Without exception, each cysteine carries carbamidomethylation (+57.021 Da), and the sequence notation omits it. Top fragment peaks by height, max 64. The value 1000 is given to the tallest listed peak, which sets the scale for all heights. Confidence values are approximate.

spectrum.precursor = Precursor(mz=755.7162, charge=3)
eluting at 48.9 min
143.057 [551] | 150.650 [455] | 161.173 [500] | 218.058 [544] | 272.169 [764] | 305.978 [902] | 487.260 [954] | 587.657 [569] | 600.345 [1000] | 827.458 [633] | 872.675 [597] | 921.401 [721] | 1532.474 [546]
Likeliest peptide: ANKYDGSGQIAMTTNLLSQPR
Certainty: 90%
Modifications: none
Formula: C95H157N29O33S
Mass error: +2.1 ppm
Protein match: Low-density lipoprotein receptor-related protein 2 (LRP2, P98164)
Location: 2618-2638
Order taken from the database: A1-Q9, I10-T14, N15-L16, S18-Q19, P20-R21
Peaks accounted for: y_2 +PR = 272.169, y_4 +SQ = 487.260, y_5 +L = 600.345, y_7 +NL = 827.458, b_9 = 921.401

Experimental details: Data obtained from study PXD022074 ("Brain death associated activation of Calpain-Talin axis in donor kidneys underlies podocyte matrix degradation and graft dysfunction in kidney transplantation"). Organism(s): Homo sapiens. Recorded for this sample: run type: fraction series; material: kidney cortex biopsy, pooled; fraction: gel slice 01. Peptides were produced with trypsin as the protease. Acquisition was done on Q Exactive HF.